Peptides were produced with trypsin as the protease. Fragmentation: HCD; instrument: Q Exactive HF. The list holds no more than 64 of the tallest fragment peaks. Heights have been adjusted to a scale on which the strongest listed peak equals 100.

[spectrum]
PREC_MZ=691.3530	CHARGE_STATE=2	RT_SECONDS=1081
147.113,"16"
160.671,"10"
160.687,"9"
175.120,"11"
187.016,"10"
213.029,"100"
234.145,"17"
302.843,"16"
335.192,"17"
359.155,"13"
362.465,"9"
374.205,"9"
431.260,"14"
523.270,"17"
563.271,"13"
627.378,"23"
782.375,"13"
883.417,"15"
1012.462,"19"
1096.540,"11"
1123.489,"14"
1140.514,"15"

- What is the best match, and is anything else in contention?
  KLQETQMSTTSK
Reliability: 99%
Not ruled out: none

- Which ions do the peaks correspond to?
  147.113  y1
234.145  y2
335.192  y3
359.155  internal QET
523.270  y5
782.375  y7
883.417  y8
1012.462  y9
1123.489  y10-17
1140.514  y10

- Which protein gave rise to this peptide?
  Homeobox protein cut-like 1 (CUX1, P39880), residues 178 to 189.

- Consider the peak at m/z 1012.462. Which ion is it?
  It is y9 at m/z 1012.462: the last 9 residues (ETQMSTTSK), charge 1+.